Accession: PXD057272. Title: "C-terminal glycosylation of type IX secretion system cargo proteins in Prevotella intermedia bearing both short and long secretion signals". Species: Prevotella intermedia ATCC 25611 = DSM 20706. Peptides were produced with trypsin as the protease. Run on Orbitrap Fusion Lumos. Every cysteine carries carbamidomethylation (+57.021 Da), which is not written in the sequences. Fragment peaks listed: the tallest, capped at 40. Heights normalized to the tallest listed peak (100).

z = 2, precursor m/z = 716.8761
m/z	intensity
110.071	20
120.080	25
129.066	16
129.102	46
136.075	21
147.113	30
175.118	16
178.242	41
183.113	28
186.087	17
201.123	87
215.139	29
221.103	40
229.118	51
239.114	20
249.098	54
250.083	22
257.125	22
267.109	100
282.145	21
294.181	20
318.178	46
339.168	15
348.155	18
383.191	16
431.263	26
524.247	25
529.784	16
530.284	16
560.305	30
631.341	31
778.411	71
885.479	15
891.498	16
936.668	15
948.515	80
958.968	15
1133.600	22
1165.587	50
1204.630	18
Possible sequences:
* EVAGQGIFAEINGK	high, 99%
Intensity explained: 59%
Residues the ladder does not order: E1-V2, G4-Q5, N12-G13
Annotated peaks: imm F (120.080) | AG internal (129.066) | y1-H2O (129.102) | y1 (147.113) | GQ internal (186.087) | a2 (201.123) | b2 (229.118) | AGQ internal (257.125) | b3-H2O (282.145) | y3 (318.178) | b4-H2O (339.168) | FAE internal (348.155) | y4 (431.263) | b6-H2O (524.247) | y10-H2O++ (529.784) | y10-NH3++ (530.284) | y5 (560.305) | y6 (631.341) | y7 (778.411) | y8 (891.498) | y9 (948.515) | y11 (1133.600) | y12 (1204.630)